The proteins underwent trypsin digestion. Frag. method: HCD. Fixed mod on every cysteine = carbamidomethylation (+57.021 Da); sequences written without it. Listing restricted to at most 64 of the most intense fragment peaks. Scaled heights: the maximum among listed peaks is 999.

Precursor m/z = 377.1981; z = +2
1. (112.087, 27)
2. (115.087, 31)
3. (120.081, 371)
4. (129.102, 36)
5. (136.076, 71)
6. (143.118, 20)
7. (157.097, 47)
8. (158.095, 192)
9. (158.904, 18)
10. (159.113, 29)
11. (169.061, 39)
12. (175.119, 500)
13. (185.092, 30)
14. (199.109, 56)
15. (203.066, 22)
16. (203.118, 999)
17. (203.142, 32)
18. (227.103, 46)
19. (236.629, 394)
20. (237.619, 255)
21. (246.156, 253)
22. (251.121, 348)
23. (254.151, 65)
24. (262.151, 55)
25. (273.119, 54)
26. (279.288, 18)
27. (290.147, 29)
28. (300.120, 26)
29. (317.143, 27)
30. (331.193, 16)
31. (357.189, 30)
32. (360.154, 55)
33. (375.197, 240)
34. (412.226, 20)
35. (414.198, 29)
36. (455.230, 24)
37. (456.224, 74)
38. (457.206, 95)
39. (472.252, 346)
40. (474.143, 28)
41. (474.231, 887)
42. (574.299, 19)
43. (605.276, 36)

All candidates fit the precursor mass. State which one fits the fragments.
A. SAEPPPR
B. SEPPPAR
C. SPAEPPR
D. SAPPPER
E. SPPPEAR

Option E: SPPPEAR.

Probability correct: 95%
Fragment assignments: 112.087 immonium R-17 | 157.097 a2 | 158.095 y1-17 | 175.119 y1 | 185.092 b2 | 236.629 y4^2+ | 246.156 y2 | 254.151 a3 | 357.189 y3-18 | 375.197 y3 | 455.230 y4-17 | 472.252 y4